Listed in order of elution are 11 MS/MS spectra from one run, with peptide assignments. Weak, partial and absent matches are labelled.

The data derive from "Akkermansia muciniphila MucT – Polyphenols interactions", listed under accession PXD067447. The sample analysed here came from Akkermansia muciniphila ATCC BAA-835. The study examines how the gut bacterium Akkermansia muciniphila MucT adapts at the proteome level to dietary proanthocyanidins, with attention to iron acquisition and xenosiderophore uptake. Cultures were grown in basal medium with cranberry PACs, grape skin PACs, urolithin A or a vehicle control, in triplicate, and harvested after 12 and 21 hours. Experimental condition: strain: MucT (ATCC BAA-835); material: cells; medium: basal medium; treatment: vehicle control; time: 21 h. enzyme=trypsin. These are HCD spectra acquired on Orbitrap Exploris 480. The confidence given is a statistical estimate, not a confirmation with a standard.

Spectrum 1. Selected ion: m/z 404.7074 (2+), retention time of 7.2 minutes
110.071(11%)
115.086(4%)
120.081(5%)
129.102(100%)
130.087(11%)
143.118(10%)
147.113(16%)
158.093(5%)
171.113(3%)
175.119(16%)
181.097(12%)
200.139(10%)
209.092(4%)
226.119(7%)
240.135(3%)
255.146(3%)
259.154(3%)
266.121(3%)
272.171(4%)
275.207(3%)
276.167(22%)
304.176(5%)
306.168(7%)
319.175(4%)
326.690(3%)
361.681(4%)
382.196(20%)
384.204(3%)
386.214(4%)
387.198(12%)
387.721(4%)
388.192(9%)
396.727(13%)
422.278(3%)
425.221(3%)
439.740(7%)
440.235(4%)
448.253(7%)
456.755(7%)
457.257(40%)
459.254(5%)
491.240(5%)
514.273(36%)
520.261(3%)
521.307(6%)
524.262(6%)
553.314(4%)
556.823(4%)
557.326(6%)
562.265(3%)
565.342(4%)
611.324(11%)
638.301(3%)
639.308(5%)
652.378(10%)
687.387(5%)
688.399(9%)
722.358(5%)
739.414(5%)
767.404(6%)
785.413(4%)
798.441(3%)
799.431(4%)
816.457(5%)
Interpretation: HDVPGQR 0.75; something else 0.25
Explained peaks: imm H (110.07); y(1)-NH3 (158.09); y(1) (175.12); y(4) (457.26)

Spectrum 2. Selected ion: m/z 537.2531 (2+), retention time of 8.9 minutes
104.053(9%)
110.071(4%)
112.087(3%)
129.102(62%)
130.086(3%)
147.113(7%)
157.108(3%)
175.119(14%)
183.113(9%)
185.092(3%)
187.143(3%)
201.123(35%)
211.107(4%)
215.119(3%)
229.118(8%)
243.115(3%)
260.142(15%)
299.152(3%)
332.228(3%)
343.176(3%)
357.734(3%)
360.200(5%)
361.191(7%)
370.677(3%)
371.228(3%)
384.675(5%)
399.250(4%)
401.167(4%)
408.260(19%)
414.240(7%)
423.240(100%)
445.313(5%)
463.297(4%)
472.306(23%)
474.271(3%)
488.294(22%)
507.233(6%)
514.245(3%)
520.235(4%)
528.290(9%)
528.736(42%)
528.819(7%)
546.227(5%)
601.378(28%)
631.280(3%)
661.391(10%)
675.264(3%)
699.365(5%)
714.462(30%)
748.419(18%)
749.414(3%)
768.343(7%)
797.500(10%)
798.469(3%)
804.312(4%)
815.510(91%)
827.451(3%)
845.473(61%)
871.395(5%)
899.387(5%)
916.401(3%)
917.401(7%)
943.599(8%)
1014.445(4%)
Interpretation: RLEECHMR 0.90
Explained peaks: imm M (104.05); imm H (110.07); imm R-NH3 (112.09); y(1)-H2O (157.11); y(1) (175.12); b(6)^2 (384.68); precursor-NH3^2 (528.74); y(4) (546.23); b(5) (631.28); y(5) (675.26); b(6) (768.34); y(6) (804.31); a(7) (871.40); b(7) (899.39); y(7) (917.40)
Further peaks fit a co-eluting peptide: MKTLIKNAR [z=2] - b(2) (260.14); y(3) (360.20); b(3) (361.19); b(4) (474.27); y(4) (488.29); y(5) (601.38); y(6) (714.46); y(7) (815.51); y(8) (943.60)

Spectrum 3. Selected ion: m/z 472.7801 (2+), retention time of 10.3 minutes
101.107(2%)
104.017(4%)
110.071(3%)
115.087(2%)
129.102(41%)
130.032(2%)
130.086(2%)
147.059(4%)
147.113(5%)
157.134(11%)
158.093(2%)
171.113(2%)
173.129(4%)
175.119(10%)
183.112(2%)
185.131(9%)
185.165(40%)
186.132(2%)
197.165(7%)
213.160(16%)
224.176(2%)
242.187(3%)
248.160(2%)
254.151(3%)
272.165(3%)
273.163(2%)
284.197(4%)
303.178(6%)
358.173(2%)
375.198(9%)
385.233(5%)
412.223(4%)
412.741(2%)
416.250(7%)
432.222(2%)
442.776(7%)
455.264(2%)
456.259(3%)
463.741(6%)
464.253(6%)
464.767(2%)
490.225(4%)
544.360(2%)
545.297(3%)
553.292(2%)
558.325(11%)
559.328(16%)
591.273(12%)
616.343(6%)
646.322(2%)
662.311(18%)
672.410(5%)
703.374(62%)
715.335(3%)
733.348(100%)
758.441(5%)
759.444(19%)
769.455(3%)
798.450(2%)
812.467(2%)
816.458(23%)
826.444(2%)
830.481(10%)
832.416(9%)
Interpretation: KISALEQR 0.99
Explained peaks: a(1) (101.11); y(1)-NH3 (158.09); y(1) (175.12); b(2)-H2O (224.18); b(2) (242.19); y(2) (303.18); y(3) (432.22); y(5) (616.34); y(6) (703.37); y(7)-H2O (798.45); y(7) (816.46)
Further peaks fit a co-eluting peptide: LVAATDAER [z=2] - b(2) (213.16); b(3) (284.20); y(3) (375.20); y(4) (490.23); y(5) (591.27); y(6) (662.31); y(7) (733.35); y(8) (832.42)

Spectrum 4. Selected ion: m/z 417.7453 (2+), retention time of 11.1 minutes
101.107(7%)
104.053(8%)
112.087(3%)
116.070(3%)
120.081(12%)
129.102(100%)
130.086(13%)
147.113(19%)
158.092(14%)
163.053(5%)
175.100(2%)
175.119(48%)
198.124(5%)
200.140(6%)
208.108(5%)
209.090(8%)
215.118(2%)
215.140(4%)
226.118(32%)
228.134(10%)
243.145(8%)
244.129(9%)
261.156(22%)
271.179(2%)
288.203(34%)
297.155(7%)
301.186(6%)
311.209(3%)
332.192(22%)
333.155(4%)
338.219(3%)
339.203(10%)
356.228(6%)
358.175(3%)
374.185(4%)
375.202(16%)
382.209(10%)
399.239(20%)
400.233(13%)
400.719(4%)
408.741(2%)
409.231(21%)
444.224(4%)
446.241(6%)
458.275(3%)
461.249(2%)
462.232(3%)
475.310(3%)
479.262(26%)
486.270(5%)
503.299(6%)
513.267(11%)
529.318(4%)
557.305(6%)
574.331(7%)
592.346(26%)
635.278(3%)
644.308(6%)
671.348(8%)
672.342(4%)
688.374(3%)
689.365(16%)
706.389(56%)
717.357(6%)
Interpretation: KNLFANK 0.99
Explained peaks: a(1) (101.11); imm F (120.08); y(1)-H2O (129.10); y(1)-NH3 (130.09); y(1) (147.11); internal NL-CO (200.14); b(2)-NH3 (226.12); internal NL (228.13); b(2) (243.15); y(2)-NH3 (244.13); y(2) (261.16); y(3) (332.19); internal FAN (333.16); b(3)-H2O (338.22); b(3)-NH3 (339.20); b(3) (356.23); internal NLF (375.20); precursor-H2O^2 (408.74); precursor-NH3^2 (409.23); internal NLFA (446.24); y(4)-H2O (461.25); y(4)-NH3 (462.23); y(4) (479.26); b(4)-NH3 (486.27); b(4) (503.30); b(5)-NH3 (557.31); b(5) (574.33); y(5) (592.35); b(6)-NH3 (671.35); b(6) (688.37); y(6)-NH3 (689.37); y(6) (706.39)

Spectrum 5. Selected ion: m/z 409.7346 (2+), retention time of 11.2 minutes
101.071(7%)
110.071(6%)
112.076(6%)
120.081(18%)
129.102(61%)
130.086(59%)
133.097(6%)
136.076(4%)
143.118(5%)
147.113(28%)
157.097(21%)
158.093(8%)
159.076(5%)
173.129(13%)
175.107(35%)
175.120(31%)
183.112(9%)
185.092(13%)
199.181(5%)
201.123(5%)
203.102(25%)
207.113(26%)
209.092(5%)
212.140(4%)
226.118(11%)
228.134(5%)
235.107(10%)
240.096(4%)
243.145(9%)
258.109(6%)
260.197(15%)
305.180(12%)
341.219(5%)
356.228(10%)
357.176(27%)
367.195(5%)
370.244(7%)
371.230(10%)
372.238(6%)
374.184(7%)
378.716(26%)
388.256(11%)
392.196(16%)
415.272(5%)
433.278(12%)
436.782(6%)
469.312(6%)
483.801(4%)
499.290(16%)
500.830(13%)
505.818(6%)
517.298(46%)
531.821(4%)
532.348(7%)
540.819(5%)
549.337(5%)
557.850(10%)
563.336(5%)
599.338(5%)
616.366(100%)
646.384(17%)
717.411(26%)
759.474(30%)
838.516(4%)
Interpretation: TTVEQLK 0.99
Explained peaks: imm Q (101.07); y(1)-H2O (129.10); y(1)-NH3 (130.09); y(1) (147.11); internal TV-CO (173.13); a(2) (175.11); internal TV-H2O (183.11); b(2)-H2O (185.09); internal TV (201.12); b(2) (203.10); internal EQ-H2O (240.10); internal EQ (258.11); y(2) (260.20); internal VEQ (357.18); y(3)-H2O (370.24); y(3)-NH3 (371.23); y(3) (388.26); y(4)-H2O (499.29); y(4) (517.30); y(5)-NH3 (599.34); y(5) (616.37); y(6) (717.41)
Further peaks fit a co-eluting peptide: INKLLNVKGTK [z=3] - b(2) (228.13); y(3) (305.18); b(3) (356.23); y(4) (433.28); b(4) (469.31); y(5) (532.35); y(6) (646.38); y(7) (759.47)

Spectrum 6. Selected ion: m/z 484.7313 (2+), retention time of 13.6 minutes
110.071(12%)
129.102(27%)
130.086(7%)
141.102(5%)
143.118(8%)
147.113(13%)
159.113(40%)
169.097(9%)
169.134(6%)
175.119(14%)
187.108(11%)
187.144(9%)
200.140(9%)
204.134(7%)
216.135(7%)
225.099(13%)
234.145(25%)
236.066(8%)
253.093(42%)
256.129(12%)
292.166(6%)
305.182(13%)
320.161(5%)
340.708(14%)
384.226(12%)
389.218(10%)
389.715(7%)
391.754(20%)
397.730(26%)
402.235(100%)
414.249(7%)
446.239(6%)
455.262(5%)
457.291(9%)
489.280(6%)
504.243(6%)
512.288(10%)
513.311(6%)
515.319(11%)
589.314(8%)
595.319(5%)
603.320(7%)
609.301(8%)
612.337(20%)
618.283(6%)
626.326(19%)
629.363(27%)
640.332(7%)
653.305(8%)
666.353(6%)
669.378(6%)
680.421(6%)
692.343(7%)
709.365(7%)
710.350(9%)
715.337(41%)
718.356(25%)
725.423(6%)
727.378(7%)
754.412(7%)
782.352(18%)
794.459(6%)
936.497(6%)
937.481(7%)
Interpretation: SVEM(+15.99)TVMR 0.60; SVEMTVM(+15.99)R 0.30
Explained peaks for the first candidate: a(2) (159.11); b(2)-H2O (169.10); y(1) (175.12); b(2) (187.11); y(5)-CH4SO (589.31); y(5) (653.31); y(6)-CH4SO (718.36); y(6) (782.35)

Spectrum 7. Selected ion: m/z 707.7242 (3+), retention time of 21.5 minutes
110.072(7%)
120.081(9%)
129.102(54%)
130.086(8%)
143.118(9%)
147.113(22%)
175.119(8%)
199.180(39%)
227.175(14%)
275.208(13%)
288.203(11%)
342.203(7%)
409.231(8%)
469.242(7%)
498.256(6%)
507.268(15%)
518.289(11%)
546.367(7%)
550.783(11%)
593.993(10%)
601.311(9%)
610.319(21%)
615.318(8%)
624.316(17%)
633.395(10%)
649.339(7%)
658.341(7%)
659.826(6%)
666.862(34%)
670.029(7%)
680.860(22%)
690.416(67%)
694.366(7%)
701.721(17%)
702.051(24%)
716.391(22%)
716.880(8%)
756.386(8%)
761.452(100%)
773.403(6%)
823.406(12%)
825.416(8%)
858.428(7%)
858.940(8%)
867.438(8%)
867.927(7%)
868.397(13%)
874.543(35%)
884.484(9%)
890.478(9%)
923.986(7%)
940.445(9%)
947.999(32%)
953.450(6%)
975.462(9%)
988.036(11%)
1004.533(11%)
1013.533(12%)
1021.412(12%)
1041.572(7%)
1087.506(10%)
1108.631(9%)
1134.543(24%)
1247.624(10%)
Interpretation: LLDEREKESFLAGSGTLKK 0.99
Explained peaks: imm F (120.08); y(1)-H2O (129.10); y(1)-NH3 (130.09); y(1) (147.11); a(2) (199.18); b(2) (227.18); y(2) (275.21); b(3) (342.20); b(8)-H2O^2 (498.26); b(8)^2 (507.27); y(5) (546.37); b(9)^2 (550.78); y(16)^3 (593.99); b(5)-NH3 (610.32); b(10)-H2O^2 (615.32); b(10)^2 (624.32); y(6) (633.40); y(18)^3 (670.03); b(11)^2 (680.86); y(7) (690.42); precursor-H2O^3 (701.72); precursor-NH3^3 (702.05); b(12)^2 (716.39); b(6) (756.39); y(8) (761.45); b(16)-H2O^2 (858.43); b(16)-NH3^2 (858.94); b(16)^2 (867.44); y(9) (874.54); b(7) (884.48); y(16)^2 (890.48); b(17)^2 (923.99); y(17)^2 (948.00); b(18)^2 (988.04); y(18)^2 (1004.53); b(8) (1013.53); y(11) (1108.63); b(10) (1247.62)

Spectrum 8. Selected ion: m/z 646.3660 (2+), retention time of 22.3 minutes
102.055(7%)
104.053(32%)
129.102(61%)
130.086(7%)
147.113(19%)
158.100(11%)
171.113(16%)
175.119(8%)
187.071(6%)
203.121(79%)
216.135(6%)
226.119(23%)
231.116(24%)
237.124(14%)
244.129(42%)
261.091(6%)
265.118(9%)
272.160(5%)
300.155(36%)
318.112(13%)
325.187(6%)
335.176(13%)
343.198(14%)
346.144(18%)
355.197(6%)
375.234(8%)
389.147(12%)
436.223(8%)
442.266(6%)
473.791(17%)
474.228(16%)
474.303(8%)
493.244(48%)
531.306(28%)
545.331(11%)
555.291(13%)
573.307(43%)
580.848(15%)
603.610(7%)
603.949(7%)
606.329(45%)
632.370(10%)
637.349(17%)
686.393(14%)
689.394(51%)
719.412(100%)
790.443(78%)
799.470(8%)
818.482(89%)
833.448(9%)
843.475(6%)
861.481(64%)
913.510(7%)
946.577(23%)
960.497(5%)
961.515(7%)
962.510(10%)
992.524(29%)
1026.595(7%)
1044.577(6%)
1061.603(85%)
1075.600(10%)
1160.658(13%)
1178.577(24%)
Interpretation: MVDKVILGTGMK 0.90
Explained peaks: imm M (104.05); y(1)-H2O (129.10); y(1)-NH3 (130.09); y(1) (147.11); a(2) (203.12); internal DK-CO (216.14); b(2) (231.12); internal DK (244.13); internal LGT (272.16); y(3) (335.18); internal VDK (343.20); b(3) (346.14); y(4) (436.22); internal VDKV (442.27); y(9)^2 (473.79); y(5) (493.24); y(10)^2 (531.31); b(5)-H2O (555.29); b(5) (573.31); y(6) (606.33); precursor-H2O^2 (637.35); b(6) (686.39); y(7) (719.41); b(7) (799.47); y(8) (818.48); y(9) (946.58); y(10)-NH3 (1044.58); y(10) (1061.60)
Further peaks fit a co-eluting peptide: IGEMATGSAVSIR [z=2] - b(2) (171.11); y(1) (175.12); b(3) (300.16); y(3) (375.23); y(4) (474.30); y(6) (632.37); y(7) (689.39); y(8) (790.44); y(9) (861.48); y(10) (992.52); y(12) (1178.58)

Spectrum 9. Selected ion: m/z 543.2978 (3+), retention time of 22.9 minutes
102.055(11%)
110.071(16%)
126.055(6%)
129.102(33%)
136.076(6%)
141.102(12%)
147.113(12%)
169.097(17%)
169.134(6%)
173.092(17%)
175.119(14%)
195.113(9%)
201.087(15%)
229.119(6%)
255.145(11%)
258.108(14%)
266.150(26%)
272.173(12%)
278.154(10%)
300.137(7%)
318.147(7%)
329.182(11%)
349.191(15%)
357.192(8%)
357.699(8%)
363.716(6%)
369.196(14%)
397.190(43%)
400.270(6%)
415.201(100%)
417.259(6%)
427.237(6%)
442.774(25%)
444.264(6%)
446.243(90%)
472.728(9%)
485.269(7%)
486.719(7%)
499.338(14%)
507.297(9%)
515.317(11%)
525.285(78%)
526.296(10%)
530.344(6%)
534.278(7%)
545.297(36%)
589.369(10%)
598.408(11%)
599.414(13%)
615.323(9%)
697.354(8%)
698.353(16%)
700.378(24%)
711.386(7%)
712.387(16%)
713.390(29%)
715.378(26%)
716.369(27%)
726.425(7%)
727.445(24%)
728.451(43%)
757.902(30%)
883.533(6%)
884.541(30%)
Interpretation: LDALRAEAEELKNR 0.90
Explained peaks: imm E (102.06); y(1) (175.12); b(2) (229.12); y(3) (417.26); y(4) (530.34); y(12)^2 (700.38); y(13)^2 (757.90)

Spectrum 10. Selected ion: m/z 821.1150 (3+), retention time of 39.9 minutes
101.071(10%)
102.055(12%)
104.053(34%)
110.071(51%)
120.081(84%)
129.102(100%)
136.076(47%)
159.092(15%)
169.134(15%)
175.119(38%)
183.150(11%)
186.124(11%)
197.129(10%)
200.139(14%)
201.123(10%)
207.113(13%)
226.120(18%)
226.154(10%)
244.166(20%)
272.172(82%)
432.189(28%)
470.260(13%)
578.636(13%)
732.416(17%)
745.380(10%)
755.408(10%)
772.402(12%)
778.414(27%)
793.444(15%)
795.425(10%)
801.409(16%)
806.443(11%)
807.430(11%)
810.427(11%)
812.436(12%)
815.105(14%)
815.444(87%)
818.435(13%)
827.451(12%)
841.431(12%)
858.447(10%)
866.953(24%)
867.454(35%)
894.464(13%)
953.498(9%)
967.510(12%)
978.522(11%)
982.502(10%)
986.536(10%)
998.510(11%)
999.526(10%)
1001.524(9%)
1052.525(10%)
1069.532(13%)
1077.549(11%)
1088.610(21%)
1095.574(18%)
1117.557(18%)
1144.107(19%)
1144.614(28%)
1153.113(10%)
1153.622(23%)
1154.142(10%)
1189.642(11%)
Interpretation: REELIMPEAWLYKMNLIRR 0.90
Explained peaks: imm E (102.06); imm M (104.05); imm Y (136.08); imm W (159.09); y(1) (175.12); y(11)^2 (732.42); b(6) (772.40); precursor-H2O^3 (815.11); precursor-NH3^3 (815.44); y(15)^2 (967.51); b(8) (998.51); b(9)-NH3 (1052.53); b(9) (1069.53); y(17)^2 (1088.61); b(18)^2 (1144.11); y(18)-NH3^2 (1144.61); y(18)^2 (1153.11); y(18)^2 iso1 (1153.62)

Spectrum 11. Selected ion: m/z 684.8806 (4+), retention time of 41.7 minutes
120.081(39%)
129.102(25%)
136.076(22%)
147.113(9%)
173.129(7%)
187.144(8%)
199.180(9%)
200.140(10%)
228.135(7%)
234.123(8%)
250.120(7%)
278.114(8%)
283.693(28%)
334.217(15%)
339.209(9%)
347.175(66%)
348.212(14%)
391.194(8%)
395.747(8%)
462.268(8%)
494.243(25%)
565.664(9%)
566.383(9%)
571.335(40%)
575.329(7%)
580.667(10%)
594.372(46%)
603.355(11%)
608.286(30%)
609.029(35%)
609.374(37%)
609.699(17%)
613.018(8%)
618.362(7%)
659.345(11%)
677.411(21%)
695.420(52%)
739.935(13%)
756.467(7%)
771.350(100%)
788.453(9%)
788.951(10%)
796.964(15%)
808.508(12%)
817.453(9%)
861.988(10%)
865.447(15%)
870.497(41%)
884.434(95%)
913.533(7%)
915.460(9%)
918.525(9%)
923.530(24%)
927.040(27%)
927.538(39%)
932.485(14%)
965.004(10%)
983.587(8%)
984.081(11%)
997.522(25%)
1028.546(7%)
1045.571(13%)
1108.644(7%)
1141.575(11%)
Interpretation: GIRGPITLDGKKLENFLIYNFPCK 0.99
Explained peaks: imm F (120.08); y(1)-H2O (129.10); imm Y (136.08); y(1) (147.11); y(2) (250.12); internal YN (278.11); b(7)-H2O^2 (339.21); y(3) (347.18); b(7)^2 (348.21); b(8)-H2O^2 (395.75); b(9)^2 (462.27); y(4) (494.24); b(16)^3 (580.67); b(6) (594.37); y(5) (608.29); b(17)^3 (618.36); b(7)-H2O (677.41); b(7) (695.42); b(14)^2 (739.94); y(6) (771.35); b(15)-NH3^2 (788.45); b(15)-NH3^2 iso1 (788.95); b(15)^2 (796.96); b(8) (808.51); b(16)-NH3^2 (861.99); b(16)^2 (870.50); y(7) (884.43); b(17)-NH3^2 (918.53); b(9) (923.53); b(17)^2 (927.04); b(17)^2 iso1 (927.54); y(16)^2 (965.00); b(18)^2 (983.59); b(18)^2 iso1 (984.08); y(8) (997.52); b(11) (1108.64)